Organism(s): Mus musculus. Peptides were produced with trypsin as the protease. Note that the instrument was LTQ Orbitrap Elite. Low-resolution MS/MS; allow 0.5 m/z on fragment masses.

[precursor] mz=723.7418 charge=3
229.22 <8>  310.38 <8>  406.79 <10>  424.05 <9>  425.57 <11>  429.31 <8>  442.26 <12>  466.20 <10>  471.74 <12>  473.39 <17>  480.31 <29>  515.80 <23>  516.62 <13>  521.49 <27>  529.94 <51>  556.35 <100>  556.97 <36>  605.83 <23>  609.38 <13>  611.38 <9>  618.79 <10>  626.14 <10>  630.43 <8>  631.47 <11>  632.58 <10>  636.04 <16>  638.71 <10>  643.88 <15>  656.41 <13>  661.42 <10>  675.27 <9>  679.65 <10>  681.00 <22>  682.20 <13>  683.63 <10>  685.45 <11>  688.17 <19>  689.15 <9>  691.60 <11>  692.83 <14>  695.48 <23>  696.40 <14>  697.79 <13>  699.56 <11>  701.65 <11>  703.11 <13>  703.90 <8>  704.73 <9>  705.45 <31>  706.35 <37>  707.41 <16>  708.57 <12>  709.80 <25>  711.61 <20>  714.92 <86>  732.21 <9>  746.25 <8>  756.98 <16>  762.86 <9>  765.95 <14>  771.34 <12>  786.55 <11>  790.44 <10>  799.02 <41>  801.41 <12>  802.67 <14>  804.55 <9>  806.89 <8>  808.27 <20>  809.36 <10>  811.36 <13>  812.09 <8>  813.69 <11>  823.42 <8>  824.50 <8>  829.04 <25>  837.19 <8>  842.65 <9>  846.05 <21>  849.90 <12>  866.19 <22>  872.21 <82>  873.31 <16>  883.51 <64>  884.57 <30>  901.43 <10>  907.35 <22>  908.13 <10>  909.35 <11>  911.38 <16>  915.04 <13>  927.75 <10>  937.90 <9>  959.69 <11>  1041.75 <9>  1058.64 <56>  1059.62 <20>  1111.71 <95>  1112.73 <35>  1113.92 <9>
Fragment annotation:
y7+: 685.45
y8+ +T: 786.55
y9+ +P: 883.51
y11+ +PM: 1111.71
y11++: 556.35
y12++ +V: 605.83
b9+: 959.69
b10+ +V: 1058.64
b10++: 529.94
b12++ +PM: 643.88
y9+ 13C: 884.57
b10+ 13C: 1059.62
y11+ 13C: 1112.73
Leading candidate: QNKGISAFLVPMPTPGLTLGK
Match confidence: 90%
Lower-ranked matches: none
Theoretical neutral mass: 2168.2027 Da; Observed mass: 2168.204 Da